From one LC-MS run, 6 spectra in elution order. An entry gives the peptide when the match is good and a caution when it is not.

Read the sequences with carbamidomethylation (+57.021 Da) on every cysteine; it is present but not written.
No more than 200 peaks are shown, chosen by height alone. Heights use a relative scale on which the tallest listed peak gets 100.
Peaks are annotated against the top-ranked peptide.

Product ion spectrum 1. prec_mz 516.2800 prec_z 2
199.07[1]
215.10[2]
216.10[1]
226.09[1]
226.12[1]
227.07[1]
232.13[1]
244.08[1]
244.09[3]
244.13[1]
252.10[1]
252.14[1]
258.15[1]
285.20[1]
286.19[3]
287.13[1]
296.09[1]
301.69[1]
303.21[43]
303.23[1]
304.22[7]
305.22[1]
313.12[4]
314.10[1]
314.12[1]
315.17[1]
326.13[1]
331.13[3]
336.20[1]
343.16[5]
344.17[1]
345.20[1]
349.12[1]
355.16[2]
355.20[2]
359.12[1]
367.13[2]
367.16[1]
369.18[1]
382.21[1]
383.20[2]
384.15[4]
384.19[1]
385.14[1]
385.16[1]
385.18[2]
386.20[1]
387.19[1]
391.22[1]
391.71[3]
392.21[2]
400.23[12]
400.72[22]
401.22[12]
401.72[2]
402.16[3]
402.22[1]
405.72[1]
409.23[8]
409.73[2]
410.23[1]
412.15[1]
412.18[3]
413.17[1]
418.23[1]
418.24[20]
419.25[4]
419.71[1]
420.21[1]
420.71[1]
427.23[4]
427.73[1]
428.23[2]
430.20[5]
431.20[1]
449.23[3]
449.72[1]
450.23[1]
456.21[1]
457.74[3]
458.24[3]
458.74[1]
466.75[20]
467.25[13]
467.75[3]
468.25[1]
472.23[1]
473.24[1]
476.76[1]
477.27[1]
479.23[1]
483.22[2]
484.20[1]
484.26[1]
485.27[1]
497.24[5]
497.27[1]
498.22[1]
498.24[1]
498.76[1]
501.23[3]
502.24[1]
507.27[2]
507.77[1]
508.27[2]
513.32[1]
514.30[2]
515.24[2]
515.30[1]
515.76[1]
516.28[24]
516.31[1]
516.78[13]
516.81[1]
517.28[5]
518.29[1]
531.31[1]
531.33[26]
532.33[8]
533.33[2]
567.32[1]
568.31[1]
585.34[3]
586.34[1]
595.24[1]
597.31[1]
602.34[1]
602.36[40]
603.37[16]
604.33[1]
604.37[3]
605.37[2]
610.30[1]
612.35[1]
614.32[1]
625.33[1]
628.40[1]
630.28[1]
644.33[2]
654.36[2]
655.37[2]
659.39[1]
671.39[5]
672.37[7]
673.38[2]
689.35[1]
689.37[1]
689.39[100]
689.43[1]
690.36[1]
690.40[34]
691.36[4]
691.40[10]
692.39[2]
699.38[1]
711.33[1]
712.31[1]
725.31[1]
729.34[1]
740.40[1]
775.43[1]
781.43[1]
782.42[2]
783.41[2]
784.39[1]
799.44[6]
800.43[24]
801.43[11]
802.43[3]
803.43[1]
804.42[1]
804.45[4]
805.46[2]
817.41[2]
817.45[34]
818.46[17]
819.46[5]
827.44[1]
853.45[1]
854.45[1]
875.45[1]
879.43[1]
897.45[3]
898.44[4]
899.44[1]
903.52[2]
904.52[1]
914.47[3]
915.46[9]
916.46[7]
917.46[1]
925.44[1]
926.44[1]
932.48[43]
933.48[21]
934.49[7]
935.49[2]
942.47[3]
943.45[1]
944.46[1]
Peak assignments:
689.39 y6
932.48 y8
303.21 y2
602.36 y5
817.45 y7
690.40 y6 isotope
531.33 y4
800.43 y7-NH3
516.28 prec++
400.72 y7-NH3++
933.48 y8 isotope
466.75 y8++
418.24 y3
818.46 y7 isotope
603.37 y5 isotope
516.78 prec++ isotope
467.25 y8++ isotope
400.23 y3-H2O
401.22 y7-NH3++ isotope
801.43 y7-NH3 isotope
691.40 y6 2nd isotope
915.46 y8-NH3
532.33 y4 isotope
409.23 y7++
934.49 y8 2nd isotope
672.37 y6-NH3
304.22 y2 isotope
916.46 y8-NH3 isotope
799.44 y7-H2O
819.46 y7 2nd isotope
671.39 y6-H2O
343.16 b3
430.20 b4
517.28 prec++ 2nd isotope
419.25 y3 isotope
313.12 internal DQS-H2O
604.37 y5 2nd isotope
286.19 y2-NH3
914.47 y8-H2O
458.24 y8-NH3++
412.18 b4-H2O
585.34 y5-NH3
244.09 internal DQ
402.16 internal DQSA
467.75 y8++ 2nd isotope
457.74 y8-H2O++
331.13 internal DQS
501.23 b5
215.10 b2
673.38 y6-NH3 isotope
533.33 y4 2nd isotope
401.72 y7-NH3++ 2nd isotope
507.27 prec-H2O++
935.49 y8 3rd isotope
514.30 y4-NH3
483.22 b5-H2O
605.37 y5 3rd isotope
409.73 y7++ isotope
917.46 y8-NH3 2nd isotope
216.10 internal QS
402.22 y7-NH3++ 3rd isotope
387.19 internal SAID
345.20 y6++
420.21 b8-H2O++
507.77 prec-H2O++ isotope
586.34 y5-NH3 isotope
431.20 b4 isotope
410.23 y7++ 2nd isotope
413.17 b4-NH3
711.33 b7-H2O
315.17 a3
301.69 y5++
420.71 b8-H2O++ isotope
614.32 b6
314.12 internal DQS-H2O isotope
336.20 y6-H2O++
502.24 b5 isotope
729.34 b7
305.22 y2 2nd isotope
484.20 b5-NH3
344.17 b3 isotope
712.31 b7-NH3
244.13 internal DK
326.13 b3-NH3
468.25 y8++ 3rd isotope
473.24 a5
513.32 y4-H2O
Candidate sequences:
1) VDQSAIDKR (prob. 99%)
Modified residues: none
Elemental formula: C42H74N14O16
Precursor mass error: +4.6 ppm
Bonds covered: 7 of 8

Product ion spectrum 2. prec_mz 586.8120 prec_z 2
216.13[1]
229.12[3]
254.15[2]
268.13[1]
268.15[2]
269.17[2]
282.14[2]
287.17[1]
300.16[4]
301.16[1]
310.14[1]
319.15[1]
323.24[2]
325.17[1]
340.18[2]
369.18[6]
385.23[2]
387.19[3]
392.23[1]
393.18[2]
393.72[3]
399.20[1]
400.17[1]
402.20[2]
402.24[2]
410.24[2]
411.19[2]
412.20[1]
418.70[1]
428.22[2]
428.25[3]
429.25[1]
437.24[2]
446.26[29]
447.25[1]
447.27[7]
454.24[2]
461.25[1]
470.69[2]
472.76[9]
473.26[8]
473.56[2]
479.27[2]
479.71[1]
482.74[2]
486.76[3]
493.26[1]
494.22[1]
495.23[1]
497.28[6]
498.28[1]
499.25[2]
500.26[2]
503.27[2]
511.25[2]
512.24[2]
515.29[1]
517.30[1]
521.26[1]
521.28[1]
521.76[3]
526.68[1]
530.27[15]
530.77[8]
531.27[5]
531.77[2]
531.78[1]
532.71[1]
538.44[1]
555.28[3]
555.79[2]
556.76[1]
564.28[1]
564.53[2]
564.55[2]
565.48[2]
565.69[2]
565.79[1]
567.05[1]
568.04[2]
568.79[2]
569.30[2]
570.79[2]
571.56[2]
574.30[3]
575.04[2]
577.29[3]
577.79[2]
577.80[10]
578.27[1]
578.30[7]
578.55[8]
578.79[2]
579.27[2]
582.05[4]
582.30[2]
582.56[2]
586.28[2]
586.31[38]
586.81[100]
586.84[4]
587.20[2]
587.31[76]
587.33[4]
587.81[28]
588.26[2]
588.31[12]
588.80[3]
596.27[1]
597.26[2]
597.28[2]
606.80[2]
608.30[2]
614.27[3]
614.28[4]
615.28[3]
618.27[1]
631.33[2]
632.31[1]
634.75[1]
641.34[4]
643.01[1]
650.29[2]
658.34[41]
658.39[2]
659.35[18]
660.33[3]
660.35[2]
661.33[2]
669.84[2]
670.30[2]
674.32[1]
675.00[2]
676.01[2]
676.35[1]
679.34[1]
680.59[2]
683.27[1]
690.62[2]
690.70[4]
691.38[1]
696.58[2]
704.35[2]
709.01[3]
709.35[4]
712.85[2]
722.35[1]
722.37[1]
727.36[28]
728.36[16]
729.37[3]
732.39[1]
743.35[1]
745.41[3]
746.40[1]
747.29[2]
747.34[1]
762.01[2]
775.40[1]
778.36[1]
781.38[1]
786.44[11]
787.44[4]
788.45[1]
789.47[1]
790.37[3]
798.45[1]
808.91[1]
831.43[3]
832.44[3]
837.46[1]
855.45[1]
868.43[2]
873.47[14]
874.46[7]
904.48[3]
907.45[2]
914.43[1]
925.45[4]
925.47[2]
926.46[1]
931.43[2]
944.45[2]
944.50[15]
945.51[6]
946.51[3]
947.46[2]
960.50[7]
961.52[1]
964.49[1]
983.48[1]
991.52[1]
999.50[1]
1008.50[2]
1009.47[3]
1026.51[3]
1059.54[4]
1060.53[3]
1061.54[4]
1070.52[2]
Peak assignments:
586.81 prec++
587.31 prec++ isotope
658.34 y6
446.26 y4
587.81 prec++ 2nd isotope
727.36 b7
659.35 y6 isotope
728.36 b7 isotope
944.50 y9
530.27 y10++
873.47 y8
588.31 prec++ 3rd isotope
786.44 y7
577.80 prec-H2O++
472.76 y9++
530.77 y10++ isotope
473.26 y9++ isotope
578.30 prec-NH3++
874.46 y8 isotope
447.27 y4 isotope
369.18 b4-H2O
945.51 y9 isotope
497.28 b5-H2O
531.27 y10++ 2nd isotope
787.44 y7 isotope
709.35 b7-H2O
300.16 b3
1059.54 y10
387.19 b4
1026.51 b10
428.25 y4-H2O
729.37 b7 2nd isotope
229.12 b2
521.76 y10-NH3++
393.72 y7++
946.51 y9 2nd isotope
1060.53 y10 isotope
907.45 b9-H2O
1008.50 b10-H2O
578.79 prec-NH3++ isotope
925.47 b9
428.22 internal SKPD
437.24 y8++
512.24 internal PDPTT
660.35 y6 2nd isotope
282.14 b3-H2O
411.19 internal PDPT
454.24 b9-H2O++
515.29 b5
521.26 y10-H2O++
301.16 b3 isotope
287.17 internal ASK
498.28 b5-H2O isotope
310.14 internal PDP
429.25 y4-H2O isotope
Candidate sequences:
1) LDASKPDPTTK (prob. 99%)
Modified residues: none
Elemental formula: C50H85N13O19
Precursor mass error: +0.8 ppm
Bonds covered: 8 of 10

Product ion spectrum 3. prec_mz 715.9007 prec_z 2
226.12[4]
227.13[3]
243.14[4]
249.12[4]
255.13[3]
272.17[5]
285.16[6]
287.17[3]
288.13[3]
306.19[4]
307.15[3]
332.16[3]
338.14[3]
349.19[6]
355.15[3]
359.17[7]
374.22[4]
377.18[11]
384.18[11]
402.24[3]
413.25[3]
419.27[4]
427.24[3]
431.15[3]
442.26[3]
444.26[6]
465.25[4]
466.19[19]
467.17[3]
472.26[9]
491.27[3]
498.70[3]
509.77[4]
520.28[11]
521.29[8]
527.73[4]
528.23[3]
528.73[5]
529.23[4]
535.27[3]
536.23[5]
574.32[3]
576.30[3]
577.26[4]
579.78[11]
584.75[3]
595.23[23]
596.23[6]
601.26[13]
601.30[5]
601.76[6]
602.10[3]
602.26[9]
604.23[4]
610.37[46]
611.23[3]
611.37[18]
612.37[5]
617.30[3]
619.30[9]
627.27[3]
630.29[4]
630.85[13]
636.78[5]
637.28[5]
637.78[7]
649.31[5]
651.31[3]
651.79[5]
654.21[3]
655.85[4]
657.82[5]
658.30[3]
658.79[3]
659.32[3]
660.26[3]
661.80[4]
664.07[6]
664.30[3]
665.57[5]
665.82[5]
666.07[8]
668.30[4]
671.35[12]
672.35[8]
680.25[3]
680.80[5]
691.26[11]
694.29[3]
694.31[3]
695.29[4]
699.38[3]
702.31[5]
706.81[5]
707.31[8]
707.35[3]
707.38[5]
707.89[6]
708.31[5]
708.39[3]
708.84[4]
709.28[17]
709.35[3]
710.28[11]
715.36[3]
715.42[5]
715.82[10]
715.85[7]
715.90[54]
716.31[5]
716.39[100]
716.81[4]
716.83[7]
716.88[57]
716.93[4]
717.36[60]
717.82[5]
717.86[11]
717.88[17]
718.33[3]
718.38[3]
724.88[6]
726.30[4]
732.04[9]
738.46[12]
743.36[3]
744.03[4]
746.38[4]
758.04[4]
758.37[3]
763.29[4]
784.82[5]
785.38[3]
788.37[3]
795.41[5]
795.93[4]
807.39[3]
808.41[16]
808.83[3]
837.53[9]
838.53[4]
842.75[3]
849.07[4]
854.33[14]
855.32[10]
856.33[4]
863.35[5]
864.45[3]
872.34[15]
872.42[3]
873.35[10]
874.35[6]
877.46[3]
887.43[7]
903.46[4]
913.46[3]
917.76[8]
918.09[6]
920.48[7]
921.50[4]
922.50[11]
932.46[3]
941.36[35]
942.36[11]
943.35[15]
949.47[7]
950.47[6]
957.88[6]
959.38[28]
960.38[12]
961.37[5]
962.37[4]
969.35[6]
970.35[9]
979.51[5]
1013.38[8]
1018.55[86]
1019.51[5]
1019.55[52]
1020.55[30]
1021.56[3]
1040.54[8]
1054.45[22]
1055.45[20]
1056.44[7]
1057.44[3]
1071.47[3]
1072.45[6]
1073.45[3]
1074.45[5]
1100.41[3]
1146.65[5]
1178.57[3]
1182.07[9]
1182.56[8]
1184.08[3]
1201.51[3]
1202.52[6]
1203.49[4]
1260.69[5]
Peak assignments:
1018.55 y8
1019.55 y8 isotope
1020.55 y8 2nd isotope
808.41 y6
630.85 y10++
285.16 b3
1260.69 y10
1146.65 y9
707.38 prec-NH3++
509.77 y8++
374.22 y3
921.50 y7
413.25 b4
1021.56 y8 3rd isotope
Candidate sequences:
1) GINKPITWFQAR (prob. 99%)
Modified residues: none
Elemental formula: C67H103N19O16
Precursor mass error: +2.7 ppm
Bonds covered: 6 of 11

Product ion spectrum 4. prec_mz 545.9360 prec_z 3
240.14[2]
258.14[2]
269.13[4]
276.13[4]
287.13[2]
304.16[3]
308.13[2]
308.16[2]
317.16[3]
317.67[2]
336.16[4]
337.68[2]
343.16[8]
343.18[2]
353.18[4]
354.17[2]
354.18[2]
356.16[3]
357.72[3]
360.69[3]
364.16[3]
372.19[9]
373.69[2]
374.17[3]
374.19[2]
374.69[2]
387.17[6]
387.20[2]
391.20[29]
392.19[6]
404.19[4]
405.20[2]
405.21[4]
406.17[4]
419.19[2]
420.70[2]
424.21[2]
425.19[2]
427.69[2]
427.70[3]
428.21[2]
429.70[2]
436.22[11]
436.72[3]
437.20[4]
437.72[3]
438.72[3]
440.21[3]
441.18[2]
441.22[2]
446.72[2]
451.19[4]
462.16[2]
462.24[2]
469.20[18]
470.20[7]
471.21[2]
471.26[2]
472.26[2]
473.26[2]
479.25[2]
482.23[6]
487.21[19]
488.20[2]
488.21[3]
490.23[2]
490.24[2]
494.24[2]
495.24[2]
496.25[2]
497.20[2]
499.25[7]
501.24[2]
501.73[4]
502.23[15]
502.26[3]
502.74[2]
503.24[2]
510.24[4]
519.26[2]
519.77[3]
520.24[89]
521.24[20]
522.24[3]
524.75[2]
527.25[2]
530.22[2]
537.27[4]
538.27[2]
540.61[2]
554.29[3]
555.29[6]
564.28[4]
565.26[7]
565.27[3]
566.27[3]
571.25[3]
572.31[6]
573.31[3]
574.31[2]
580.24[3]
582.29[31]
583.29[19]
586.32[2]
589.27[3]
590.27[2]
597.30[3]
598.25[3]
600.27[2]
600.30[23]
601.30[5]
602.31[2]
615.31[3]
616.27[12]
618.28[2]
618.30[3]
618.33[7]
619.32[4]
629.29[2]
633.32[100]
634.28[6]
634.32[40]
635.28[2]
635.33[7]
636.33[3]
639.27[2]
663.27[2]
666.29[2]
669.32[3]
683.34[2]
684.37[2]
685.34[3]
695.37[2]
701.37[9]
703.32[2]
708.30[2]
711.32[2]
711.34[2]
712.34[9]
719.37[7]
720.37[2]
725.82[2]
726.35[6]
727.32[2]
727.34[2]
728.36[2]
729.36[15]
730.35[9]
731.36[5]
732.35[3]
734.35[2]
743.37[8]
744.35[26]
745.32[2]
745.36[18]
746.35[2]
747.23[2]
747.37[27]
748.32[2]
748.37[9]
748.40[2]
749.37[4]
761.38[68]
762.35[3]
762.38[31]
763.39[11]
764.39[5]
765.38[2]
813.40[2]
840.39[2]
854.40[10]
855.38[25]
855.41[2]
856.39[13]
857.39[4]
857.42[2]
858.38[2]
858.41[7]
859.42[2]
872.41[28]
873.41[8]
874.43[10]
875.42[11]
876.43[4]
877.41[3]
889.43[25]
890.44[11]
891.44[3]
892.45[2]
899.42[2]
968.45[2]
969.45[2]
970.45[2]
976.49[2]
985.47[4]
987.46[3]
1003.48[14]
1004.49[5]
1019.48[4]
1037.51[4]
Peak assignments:
633.32 y5
520.24 y4
761.38 y6
634.32 y5 isotope
582.29 b5-H2O
762.38 y6 isotope
391.20 y3
872.41 y7-NH3
747.37 b6
744.35 y6-NH3
889.43 y7
600.30 b5
521.24 y4 isotope
487.21 b4
583.29 b5-H2O isotope
469.20 b4-H2O
745.36 y6-NH3 isotope
729.36 b6-H2O
502.23 y4-H2O
1003.48 b8
875.42 b7
436.22 y7-H2O++
763.39 y6 2nd isotope
890.44 y7 isotope
730.35 b6-NH3
748.37 b6 isotope
372.19 b3
343.16 internal NDL
873.41 y7-NH3 isotope
743.37 y6-H2O
635.33 y5 2nd isotope
499.25 internal QQLE
858.41 b7-NH3
719.37 a6
392.19 y3 isotope
764.39 y6 3rd isotope
1004.49 b8 isotope
601.30 b5 isotope
985.47 b8-H2O
510.24 y8-NH3++
276.13 internal FQ
404.19 internal FQQ
749.37 b6 2nd isotope
876.43 b7 isotope
1019.48 y8-NH3
317.16 y5++
891.44 y7 2nd isotope
436.72 y7-H2O++ isotope
522.24 y4 2nd isotope
304.16 y2
636.33 y5 3rd isotope
374.17 y3-NH3
615.31 y5-H2O
857.42 b7-H2O
892.45 y7 3rd isotope
602.31 b5 2nd isotope
374.19 b6++
354.18 b3-H2O
859.42 b7-NH3 isotope
317.67 y5++ isotope
720.37 a6 isotope
490.23 internal NDLF
240.14 b2-H2O
287.13 y2-NH3
308.16 y5-H2O++
Candidate sequences:
1) EKNDLFQQLESER (prob. 50%)
2) EKNDIFQQLESER (prob. 50%)

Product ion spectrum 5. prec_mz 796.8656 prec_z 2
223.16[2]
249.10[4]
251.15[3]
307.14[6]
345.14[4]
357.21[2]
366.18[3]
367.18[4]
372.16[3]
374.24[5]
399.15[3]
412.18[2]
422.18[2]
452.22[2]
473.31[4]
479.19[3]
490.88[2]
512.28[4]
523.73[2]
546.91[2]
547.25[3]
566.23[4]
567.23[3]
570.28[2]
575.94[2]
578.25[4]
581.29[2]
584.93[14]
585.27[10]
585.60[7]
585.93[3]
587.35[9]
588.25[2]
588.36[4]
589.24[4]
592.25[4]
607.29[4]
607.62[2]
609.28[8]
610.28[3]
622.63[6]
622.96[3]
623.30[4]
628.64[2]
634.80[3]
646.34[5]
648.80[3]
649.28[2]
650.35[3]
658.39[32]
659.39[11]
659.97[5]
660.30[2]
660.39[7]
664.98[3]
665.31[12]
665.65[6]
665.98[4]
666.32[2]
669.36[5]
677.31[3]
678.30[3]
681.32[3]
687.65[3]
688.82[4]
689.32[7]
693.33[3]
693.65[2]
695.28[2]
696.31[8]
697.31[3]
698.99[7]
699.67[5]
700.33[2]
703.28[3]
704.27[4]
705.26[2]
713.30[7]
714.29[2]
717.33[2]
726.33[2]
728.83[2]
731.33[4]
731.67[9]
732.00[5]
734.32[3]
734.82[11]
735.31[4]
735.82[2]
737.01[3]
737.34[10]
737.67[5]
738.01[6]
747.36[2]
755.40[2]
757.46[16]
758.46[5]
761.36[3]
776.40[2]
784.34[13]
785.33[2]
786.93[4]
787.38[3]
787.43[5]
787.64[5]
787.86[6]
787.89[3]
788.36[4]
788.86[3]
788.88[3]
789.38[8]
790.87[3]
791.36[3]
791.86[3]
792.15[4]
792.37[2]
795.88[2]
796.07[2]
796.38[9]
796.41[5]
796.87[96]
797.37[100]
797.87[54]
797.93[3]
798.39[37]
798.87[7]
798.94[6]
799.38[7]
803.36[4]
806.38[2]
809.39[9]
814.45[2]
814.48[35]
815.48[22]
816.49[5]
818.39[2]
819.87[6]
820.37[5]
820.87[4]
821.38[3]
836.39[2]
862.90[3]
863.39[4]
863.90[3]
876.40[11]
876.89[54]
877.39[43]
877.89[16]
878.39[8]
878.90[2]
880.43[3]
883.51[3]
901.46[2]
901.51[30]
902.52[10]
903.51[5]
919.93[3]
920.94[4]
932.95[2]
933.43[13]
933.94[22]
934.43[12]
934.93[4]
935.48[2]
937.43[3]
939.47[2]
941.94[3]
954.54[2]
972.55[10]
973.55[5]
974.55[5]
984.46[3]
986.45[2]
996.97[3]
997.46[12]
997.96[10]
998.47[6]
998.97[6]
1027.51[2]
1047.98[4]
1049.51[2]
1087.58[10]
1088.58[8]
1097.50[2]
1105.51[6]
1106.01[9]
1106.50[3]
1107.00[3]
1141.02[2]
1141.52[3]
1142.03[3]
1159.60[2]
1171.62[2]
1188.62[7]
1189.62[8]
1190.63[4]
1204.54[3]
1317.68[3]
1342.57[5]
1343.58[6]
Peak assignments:
797.37 prec++ isotope
796.87 prec++
797.87 prec++ 2nd isotope
784.34 y7
809.39 b7
696.31 b6
609.28 b5
713.30 y6
307.14 y2
1343.58 y12 isotope
787.86 prec-H2O++
1342.57 y12
566.23 y5
788.36 prec-H2O++ isotope
788.86 prec-H2O++ 2nd isotope
610.28 b5 isotope
479.19 y4
880.43 b8
251.15 b2
366.18 b3
678.30 b6-H2O
984.46 y9
697.31 b6 isotope
634.80 b12-H2O++
581.29 a5
1027.51 b9
223.16 a2
695.28 y6-H2O
422.18 y3
Candidate sequences:
1) HIDGWSLAFSGDCK (prob. 90%)
Modified residues: only the fixed ones
Elemental formula: C70H101N19O22S
Precursor mass error: +4.8 ppm
Bonds covered: 10 of 13

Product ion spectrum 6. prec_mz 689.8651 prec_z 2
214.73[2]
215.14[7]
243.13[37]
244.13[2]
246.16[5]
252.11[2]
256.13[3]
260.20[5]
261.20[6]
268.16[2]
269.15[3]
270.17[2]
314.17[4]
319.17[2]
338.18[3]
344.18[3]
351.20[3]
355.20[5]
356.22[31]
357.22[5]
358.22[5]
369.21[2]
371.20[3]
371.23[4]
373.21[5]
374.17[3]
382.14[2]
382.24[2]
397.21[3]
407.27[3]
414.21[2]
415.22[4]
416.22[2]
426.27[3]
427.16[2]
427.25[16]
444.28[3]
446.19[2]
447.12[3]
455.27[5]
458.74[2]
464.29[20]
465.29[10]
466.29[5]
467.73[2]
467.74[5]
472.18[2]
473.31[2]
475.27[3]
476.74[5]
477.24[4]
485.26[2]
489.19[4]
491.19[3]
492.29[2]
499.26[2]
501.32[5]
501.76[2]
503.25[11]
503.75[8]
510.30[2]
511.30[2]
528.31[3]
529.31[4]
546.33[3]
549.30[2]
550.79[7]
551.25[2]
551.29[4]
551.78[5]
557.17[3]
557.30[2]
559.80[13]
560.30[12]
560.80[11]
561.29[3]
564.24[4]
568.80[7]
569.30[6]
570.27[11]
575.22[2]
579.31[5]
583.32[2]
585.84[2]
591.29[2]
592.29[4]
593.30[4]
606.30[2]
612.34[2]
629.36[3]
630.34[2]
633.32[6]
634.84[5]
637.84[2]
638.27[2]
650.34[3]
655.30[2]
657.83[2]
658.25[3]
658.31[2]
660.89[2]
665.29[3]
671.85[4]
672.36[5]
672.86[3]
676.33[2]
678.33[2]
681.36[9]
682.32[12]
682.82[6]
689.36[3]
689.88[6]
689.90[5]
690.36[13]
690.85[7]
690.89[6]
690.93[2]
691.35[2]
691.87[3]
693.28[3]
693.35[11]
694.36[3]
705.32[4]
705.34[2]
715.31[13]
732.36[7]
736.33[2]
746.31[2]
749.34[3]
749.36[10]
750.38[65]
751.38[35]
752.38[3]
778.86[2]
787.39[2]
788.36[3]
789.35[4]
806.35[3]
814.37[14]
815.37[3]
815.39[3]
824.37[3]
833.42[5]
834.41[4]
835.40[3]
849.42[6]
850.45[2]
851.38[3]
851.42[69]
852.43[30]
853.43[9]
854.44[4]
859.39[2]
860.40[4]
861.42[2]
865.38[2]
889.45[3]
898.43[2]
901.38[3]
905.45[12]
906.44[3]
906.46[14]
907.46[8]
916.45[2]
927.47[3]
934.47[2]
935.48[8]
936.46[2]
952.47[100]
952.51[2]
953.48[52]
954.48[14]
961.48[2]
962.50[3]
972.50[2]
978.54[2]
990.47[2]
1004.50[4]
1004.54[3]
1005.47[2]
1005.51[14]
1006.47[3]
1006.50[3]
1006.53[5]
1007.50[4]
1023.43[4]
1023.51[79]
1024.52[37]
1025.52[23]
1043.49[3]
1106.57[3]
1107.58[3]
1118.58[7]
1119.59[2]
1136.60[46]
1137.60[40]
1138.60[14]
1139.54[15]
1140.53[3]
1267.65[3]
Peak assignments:
952.47 y9
1023.51 y10
851.42 y8
750.38 y7
953.48 y9 isotope
1136.60 y11
1137.60 y11 isotope
1024.52 y10 isotope
243.13 b2
751.38 y7 isotope
356.22 b3
852.43 y8 isotope
1025.52 y10 2nd isotope
464.29 y4
427.25 b4
954.48 y9 2nd isotope
1005.51 y10-H2O
1138.60 y11 2nd isotope
559.80 y11-H2O++
560.30 y11-H2O++ isotope
503.25 y10-H2O++
693.35 y6
560.80 y11-H2O++ 2nd isotope
465.29 y4 isotope
681.36 prec-NH3++
853.43 y8 2nd isotope
503.75 y10-H2O++ isotope
568.80 y11++
732.36 y7-H2O
1118.58 y11-H2O
215.14 a2
633.32 y12++
569.30 y11++ isotope
467.74 y9-H2O++
476.74 y9++
466.29 y4 2nd isotope
579.31 y5
1006.53 y10-H2O isotope
260.20 y2
833.42 y8-H2O
357.22 b3 isotope
314.17 internal ELA
854.44 y8 3rd isotope
415.22 internal ELAT
477.24 y9++ isotope
752.38 y7 2nd isotope
1006.47 y10-NH3
629.36 b6
338.18 y6-H2O++
407.27 y3
528.31 b5
694.36 y6 isotope
934.47 y9-H2O
1119.59 y11-H2O isotope
676.33 y6-NH3
510.30 b5-H2O
898.43 b9-NH3
Candidate sequences:
1) LELATTGNDGFIK (prob. 65%)
2) LELATTGNDGFLK (prob. 30%)

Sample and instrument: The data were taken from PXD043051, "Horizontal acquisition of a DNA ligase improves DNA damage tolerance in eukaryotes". The sample was obtained from Adineta vaga. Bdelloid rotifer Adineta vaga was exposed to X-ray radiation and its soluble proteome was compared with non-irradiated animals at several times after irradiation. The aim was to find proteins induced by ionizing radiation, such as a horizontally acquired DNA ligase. Sample conditions: material: whole animal soluble protein extract. Protein cleavage by trypsin. Mass spectrometer: timsTOF Pro.